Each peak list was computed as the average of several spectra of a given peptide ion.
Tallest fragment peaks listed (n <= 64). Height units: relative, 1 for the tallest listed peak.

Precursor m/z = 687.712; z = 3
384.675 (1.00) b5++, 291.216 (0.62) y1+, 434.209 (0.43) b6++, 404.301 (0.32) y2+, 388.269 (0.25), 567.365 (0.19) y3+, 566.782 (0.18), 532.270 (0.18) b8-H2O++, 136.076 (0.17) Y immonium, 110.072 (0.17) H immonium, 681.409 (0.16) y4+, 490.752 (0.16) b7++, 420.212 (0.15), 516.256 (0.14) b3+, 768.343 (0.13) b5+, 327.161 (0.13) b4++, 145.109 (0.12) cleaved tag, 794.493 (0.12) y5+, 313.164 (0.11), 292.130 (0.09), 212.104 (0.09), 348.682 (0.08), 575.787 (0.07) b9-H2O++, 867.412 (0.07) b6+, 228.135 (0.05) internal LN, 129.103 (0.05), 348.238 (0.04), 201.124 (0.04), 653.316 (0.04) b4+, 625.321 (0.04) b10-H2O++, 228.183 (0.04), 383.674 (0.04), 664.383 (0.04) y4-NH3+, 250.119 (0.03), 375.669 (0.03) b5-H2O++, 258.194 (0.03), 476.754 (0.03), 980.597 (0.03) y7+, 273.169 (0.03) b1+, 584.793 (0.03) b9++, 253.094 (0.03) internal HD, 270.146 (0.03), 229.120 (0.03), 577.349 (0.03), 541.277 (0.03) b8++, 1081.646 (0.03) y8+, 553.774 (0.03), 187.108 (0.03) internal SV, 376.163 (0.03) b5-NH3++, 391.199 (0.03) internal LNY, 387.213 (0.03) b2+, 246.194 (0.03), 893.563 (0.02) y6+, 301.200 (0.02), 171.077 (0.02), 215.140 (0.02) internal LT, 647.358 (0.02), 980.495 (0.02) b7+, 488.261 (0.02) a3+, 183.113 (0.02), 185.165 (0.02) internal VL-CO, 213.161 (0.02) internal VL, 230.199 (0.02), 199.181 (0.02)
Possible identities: {"[+144.1021]-QNEHDVLTSVLNYLK[+144.1021]": "near certain, 99%"}
PTMs: an iTRAQ 4-plex tag on the N-terminus and an iTRAQ 4-plex tag on K15
Chemical formula: C86[13C]6H149N23[15N]2O28
Monoisotopic mass: 2060.1146 Da
Matched intensity: 76%
Backbone bonds with an ion: 14 of 14
Residues the ladder does not order: none

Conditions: The sample was taken from Plasmodium falciparum. Peptide fragmentation: HCD.